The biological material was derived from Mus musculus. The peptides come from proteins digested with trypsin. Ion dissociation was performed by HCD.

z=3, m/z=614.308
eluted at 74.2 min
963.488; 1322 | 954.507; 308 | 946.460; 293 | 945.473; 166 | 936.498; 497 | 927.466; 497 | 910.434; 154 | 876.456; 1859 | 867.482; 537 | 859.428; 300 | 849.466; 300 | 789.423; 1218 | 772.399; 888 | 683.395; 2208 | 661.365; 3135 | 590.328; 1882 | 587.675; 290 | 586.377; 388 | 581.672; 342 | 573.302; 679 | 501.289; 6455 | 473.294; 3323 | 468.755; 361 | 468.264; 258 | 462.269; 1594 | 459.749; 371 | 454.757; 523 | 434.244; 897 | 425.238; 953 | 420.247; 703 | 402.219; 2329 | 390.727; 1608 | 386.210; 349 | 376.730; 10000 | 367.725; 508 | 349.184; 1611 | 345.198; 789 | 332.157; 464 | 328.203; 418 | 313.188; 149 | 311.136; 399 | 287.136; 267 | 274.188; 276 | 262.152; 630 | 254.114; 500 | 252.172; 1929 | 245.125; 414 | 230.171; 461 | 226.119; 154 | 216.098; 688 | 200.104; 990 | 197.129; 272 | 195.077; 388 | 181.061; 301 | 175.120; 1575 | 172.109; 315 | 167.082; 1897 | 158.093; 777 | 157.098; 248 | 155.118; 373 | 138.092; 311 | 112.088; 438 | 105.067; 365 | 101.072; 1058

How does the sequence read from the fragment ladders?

From precursor m/z 614.308 and charge 3+, the neutral mass comes to 1839.902 Da.

y ions: C-terminus first, starting mass water plus a proton (19.018):
y1 175.120: +156.102 = R
y2 262.152: +87.032 = S
y3 349.184: +87.032 = S
y4 462.269: +113.085 = L/I
y5 590.328: +128.059 = Q
y6 661.365: +71.037 = A
y7 789.423: +128.058 = Q
y8 876.456: +87.033 = S
y9 963.488: +87.032 = S
Mass difference, last y ion to MH+: 877.42 = a gap, left open

b ladder, starting at 1.007 for a proton, read from the N-terminus:
b1 345.198: +344.191 = D with the terminal +229.16
b2 402.219: +57.021 = G
b3 501.289: +99.070 = V

b 501.289 plus y 963.488 differs from the neutral mass plus two protons by 377.14 = a gap, left open

So far the sequence reads (tmt)-DGV[377.14 Da]SSQAQLSSR, with masses in place of the unread parts. Any L could be I.

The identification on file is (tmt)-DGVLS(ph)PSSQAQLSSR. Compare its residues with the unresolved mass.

LS(ph)P accounts for the 377.14 gap (calc. 377.135).
The whole peptide comes to 1839.893 Da, against 1839.902 measured.

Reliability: 0.99
Fragment annotation: 501.289 b3; 473.294 a3; 661.365 y6; 402.219 b2; 683.395 b5-H3PO4; 590.328 y5; 876.456 y8; 349.184 y3; 462.269 y4; 175.120 y1; 963.488 y9; 789.423 y7; 101.072 imm. Q; 200.104 QA internal; 772.399 y7-NH3; 345.198 b1; 158.093 y1-NH3; 216.098 SQ internal; 573.302 y5-NH3; 262.152 y2; 867.482 b7-H3PO4; 332.157 y3-NH3; 230.171 whole tag; 112.088 imm. R-NH3; 245.125 y2-NH3; 386.210 y7-H2O++; 172.109 QA-CO internal; 954.507 b8-H3PO4; 859.428 y8-NH3; 946.460 y9-NH3; 287.136 SQA internal; 157.098 GV internal; 945.473 y9-H2O; 313.188 AQL internal